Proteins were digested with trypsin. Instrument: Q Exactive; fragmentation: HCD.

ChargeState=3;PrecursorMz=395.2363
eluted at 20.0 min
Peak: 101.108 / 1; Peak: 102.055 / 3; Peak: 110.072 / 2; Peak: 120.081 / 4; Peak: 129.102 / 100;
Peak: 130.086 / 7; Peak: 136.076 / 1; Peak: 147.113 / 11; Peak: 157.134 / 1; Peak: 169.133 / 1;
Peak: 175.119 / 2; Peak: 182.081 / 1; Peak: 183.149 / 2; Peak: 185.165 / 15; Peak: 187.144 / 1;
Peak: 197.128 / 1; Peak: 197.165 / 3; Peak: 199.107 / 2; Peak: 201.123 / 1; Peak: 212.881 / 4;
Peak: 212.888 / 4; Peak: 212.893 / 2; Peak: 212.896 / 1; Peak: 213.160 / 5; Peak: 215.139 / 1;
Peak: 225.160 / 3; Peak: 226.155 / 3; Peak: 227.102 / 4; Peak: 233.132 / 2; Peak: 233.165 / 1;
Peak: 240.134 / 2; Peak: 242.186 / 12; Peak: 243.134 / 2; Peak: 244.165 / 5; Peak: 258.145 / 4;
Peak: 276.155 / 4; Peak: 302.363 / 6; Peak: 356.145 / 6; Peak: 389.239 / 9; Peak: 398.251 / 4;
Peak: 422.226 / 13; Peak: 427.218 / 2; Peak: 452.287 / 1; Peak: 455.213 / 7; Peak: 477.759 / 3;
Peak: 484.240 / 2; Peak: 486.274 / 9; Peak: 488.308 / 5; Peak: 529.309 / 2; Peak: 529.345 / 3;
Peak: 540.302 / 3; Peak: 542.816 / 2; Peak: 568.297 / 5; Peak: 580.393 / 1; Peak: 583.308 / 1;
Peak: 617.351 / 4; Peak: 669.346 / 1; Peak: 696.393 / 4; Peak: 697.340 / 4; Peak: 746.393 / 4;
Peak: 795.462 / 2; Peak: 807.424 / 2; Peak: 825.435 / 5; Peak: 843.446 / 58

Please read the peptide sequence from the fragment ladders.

Neutral precursor mass: 1182.687 Da, from m/z 395.2363 at charge 3+.

From a start of water plus a proton (19.018), the y ions read from the C-terminal end:
y1 147.113: +128.095 = K
y2 276.155: +129.042 = E
y3 389.239: +113.084 = L/I
y4 488.308: +99.069 = V
y5 617.351: +129.043 = E
y6 746.393: +129.042 = E
y7 843.446: +97.053 = P
Taking the last y ion from MH+ leaves 340.25 = a gap, left open

Reading the b ions from the N-terminus, with a proton (1.007) as the start:
b2 213.160: +212.153 = a gap that fits L/I + V (order open)
b? 696.393: +483.233 = a gap, left open
b? 795.462: +99.069 = V
From the last b ion to the whole peptide (MH+ - H2O): 370.22 = a gap, left open

Between the cleavages of b 213.160 and y 843.446, by the precursor mass: 128.10 = K

Together the steps give [212.153]KPEEVLEK, with each open stretch written as its mass. Leu and Ile weigh the same, so both are written L.

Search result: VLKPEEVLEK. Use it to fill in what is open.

The gap of 212.153 is VL, calculated 212.152.
Calculated mass 1182.686 Da; observed 1182.687 Da.

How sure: confident, 99%
Assigned peaks:
mz,ion
129.102,y1-H2O
843.446,y7
185.165,a2
422.226,y7^2
242.186,LK internal
147.113,y1
389.239,y3
486.274,y8^2
455.213,PEEV internal
130.086,y1-NH3
356.145,PEE internal
488.308,y4
568.297,PEEVL internal
825.435,y7-H2O
213.160,b2
696.393,b6
258.145,y2-H2O
746.393,y6
617.351,y5
697.340,PEEVLE internal
276.155,y2
227.102,PE internal
102.055,immonium E
477.759,y8-NH3^2
226.155,KP internal
243.134,LE internal
542.816,y9^2
484.240,KPEE internal
199.107,PE-CO internal
795.462,b7
215.139,LE-CO internal
101.108,immonium K